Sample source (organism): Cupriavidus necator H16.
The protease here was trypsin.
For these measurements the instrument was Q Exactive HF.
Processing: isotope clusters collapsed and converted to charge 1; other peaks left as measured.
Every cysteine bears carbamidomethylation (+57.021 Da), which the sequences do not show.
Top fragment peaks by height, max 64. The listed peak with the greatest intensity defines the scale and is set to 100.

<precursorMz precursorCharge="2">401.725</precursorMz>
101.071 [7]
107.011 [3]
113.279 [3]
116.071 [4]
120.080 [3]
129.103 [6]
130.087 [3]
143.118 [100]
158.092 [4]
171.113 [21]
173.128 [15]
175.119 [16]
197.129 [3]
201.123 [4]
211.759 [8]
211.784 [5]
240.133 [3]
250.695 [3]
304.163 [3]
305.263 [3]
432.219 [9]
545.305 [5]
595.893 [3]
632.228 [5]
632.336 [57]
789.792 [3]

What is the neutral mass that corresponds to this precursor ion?
A neutral mass of 801.435 Da follows from (m/z − 1.00728) × 2.

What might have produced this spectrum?
AVSLQER
Estimated probability: 99%
Competing matches: none

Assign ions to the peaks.
immonium Q (101.071); a2 (143.118); y1-NH3 (158.092); b2 (171.113); int(SL-CO) (173.128); y1 (175.119); int(SL) (201.123); b3-H2O (240.133); y2 (304.163); y3 (432.219); y4 (545.305); y5 (632.336)

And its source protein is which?
DUF484 family protein (H16_A0118, Q0KFF1), residues 37 to 43.

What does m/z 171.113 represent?
For m/z 171.113, the assignment is b2: the first 2 residues (AV), charge 1+.

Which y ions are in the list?
y1, y2, y3, y4 and y5.